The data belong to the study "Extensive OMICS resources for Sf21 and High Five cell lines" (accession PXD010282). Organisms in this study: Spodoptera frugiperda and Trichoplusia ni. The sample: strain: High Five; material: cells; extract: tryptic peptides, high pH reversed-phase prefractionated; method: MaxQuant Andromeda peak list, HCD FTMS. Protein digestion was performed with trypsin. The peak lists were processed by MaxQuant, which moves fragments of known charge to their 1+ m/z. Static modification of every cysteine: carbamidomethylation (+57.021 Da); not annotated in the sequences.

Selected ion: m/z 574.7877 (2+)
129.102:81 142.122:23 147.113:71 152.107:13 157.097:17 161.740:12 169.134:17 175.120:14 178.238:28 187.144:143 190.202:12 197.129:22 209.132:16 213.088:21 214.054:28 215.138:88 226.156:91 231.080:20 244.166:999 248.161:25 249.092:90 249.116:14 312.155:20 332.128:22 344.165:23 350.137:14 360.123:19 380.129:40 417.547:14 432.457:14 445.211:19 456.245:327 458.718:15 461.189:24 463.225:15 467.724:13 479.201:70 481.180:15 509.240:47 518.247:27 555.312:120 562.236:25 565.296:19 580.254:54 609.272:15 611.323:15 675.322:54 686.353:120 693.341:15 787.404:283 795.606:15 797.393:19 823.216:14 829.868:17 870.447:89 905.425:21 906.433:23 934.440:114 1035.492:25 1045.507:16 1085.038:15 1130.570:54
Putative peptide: LTM[Oxidation]TMVPDPK
Confidence: 99%
Alternatives: none in contention
PTMs: oxidation on M3
Formula: C49H85N11O16S2
Theoretical neutral mass: 1147.5617 Da
Precursor mass error: -0.8 ppm
Intensity explained: 82%
Cleavages seen: 8 of 9
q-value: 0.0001
Order not shown by the fragments: P7-D8
Explained peaks: 147.113: y1, 244.166: y2, 456.245: y4, 555.312: y5, 686.353: y6, 787.404: y7, 934.440: y8, 467.724: y8 2+, 1035.492: y9, 518.247: y9 2+, 215.138: b2, 463.225: b4, 693.341: b6, 905.425: b8, 129.102: y1-H2O, 226.156: y2-H2O, 458.718: y8-H2O 2+, 509.240: y9-H2O 2+, 197.129: b2-H2O, 344.165: b3-H2O, 445.211: b4-H2O, 675.322: b6-H2O, 187.144: a2, 213.088: int PD, 231.080: int TM[Oxidation]-H2O, 249.092: int TM[Oxidation], 312.155: int VPD, 332.128: int TM[Oxidation]T-H2O, 350.137: int TM[Oxidation]T, 380.129: int M[Oxidation]TM, 479.201: int M[Oxidation]TMV, 481.180: int TM[Oxidation]TM, 906.433: b8 13C